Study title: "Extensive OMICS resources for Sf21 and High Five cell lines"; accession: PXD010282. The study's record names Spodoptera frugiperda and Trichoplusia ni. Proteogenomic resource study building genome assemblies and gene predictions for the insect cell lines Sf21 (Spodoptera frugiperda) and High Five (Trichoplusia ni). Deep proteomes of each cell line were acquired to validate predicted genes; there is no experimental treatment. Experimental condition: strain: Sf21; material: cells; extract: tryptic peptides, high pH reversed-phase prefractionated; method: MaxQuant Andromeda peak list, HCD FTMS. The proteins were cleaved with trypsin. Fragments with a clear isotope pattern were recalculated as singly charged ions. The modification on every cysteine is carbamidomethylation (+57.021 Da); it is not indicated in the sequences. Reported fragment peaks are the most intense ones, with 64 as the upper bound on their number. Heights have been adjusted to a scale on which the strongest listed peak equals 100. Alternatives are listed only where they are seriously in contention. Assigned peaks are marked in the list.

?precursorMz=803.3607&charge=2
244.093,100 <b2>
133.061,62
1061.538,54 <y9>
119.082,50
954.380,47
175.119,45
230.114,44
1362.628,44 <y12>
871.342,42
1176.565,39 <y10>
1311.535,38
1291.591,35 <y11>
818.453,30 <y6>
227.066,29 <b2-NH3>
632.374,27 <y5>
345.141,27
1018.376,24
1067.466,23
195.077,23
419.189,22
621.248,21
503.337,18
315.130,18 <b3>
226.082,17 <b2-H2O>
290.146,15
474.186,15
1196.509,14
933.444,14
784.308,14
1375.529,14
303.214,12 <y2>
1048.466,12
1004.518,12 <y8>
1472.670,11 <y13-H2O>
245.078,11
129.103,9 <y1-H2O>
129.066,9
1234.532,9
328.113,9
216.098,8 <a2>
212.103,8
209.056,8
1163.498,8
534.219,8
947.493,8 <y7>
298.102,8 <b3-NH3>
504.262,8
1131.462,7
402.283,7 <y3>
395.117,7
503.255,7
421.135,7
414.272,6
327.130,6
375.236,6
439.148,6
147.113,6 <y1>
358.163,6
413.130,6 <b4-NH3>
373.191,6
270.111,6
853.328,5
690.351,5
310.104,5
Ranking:
  DQADDGGEWETVRK | almost certain
Measured neutral mass: 1604.707 Da
Order not fixed by the main ion series: D1-Q2, E10-T11